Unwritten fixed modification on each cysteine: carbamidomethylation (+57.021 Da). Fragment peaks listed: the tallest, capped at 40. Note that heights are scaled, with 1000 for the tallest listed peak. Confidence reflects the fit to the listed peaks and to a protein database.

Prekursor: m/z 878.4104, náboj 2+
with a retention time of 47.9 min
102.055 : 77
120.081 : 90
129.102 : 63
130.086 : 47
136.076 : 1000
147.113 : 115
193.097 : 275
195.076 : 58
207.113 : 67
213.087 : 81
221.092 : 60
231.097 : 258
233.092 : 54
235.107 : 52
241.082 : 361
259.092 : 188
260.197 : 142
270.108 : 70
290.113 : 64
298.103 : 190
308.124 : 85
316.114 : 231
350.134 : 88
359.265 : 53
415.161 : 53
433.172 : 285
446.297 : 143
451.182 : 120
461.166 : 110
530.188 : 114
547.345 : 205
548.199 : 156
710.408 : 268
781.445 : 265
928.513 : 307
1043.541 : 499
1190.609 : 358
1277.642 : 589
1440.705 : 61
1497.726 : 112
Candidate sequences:
1. EEGYSFDFAYTSVLK [99%]
Modified residues: none
Monoisotopic mass: 1754.8039 Da
Precursor mass error: +1.3 ppm
Bonds covered: 13 of 14
Measured neutral mass: 1754.806 Da
Stretches of unproven order: none
Annotation: 147.11: y(1), 260.20: y(2), 359.27: y(3), 446.30: y(4), 547.35: y(5), 710.41: y(6), 781.45: y(7), 928.51: y(8), 1043.54: y(9), 1190.61: y(10), 1277.64: y(11), 1440.71: y(12), 1497.73: y(13), 259.09: b(2), 316.11: b(3), 129.10: y(1)-H2O, 130.09: y(1)-NH3, 241.08: b(2)-H2O, 298.10: b(3)-H2O, 461.17: b(4)-H2O, 548.20: b(5)-H2O, 102.06: a(1), 231.10: a(2), 193.10: internal-GY-CO, 207.11: internal-SF-CO, 221.09: internal-GY, 235.11: internal-SF, 290.11: internal-GYS-H2O, 308.12: internal-GYS, 350.13: internal-EGY, 120.08: immonium F, 136.08: immonium Y

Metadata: Digestion: trypsin. Instrument: Orbitrap Exploris 480 (fragmentation by HCD).